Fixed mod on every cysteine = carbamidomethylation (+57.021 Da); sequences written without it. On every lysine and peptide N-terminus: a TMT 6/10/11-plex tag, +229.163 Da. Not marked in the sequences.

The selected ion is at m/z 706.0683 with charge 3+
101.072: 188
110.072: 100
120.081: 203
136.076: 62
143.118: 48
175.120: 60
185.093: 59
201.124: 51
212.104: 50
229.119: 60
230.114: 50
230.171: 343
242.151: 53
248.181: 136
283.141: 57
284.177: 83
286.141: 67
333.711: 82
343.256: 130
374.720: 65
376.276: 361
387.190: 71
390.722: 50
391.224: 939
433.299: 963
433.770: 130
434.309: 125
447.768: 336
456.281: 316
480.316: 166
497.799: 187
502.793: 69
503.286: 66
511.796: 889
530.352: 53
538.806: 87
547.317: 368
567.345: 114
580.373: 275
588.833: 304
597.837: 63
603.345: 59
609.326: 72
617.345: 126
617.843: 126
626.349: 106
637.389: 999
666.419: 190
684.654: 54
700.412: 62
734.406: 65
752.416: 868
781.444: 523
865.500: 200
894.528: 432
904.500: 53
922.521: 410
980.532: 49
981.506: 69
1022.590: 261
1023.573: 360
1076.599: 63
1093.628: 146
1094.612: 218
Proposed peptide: IHSVDLQATGLDGFGK, 99%
Modified residues: only the fixed ones | Chemical formula: C89[13C]8H156N22[15N]2O28 | Monoisotopic mass: 2115.1730 Da | Cleavages seen: 15 of 15 | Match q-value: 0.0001 | Neutral mass: 2115.183 Da | Order not fixed by the main ion series: none
Annotated peaks:
- y4, 637.389
- y2, 433.299
- b5++, 391.224
- b7++, 511.796
- y5, 752.416
- b5, 781.444
- b6, 894.528
- y7, 922.521
- b8++, 547.317
- y1, 376.276
- y8, 1023.573
- tag ion, 230.171
- b6++, 447.768
- b9-H2O++, 588.833
- y3, 580.373
- b7, 1022.590
- y9, 1094.612
- immonium F, 120.081
- y6, 865.500
- b4, 666.419
- immonium Q, 101.072
- b2, 480.316
- b8, 1093.628
- b1, 343.256
- b10-NH3++, 617.843
- b10-H2O++, 617.345
- b3, 567.345
- b10++, 626.349
- immonium H, 110.072
- b8-NH3++, 538.806
- b3++, 284.177
- b4++, 333.711
- internal-TGLD, 387.190
- b7-H2O++, 502.793
- internal-GLD, 286.141
- b7-NH3++, 503.286
- y5-H2O, 734.406
- b9++, 597.837
- b8-NH3, 1076.599
- internal-DL, 229.119
- internal-LQ, 242.151
- internal-DL-CO, 201.124
- internal-ATG-H2O, 212.104
- internal-ATG, 230.114

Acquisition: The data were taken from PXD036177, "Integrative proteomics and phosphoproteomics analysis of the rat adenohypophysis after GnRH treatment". This sample is of Rattus norvegicus origin. Proteolysis was carried out with trypsin. Tandem mass spectra were obtained on Q Exactive HF by means of HCD fragmentation.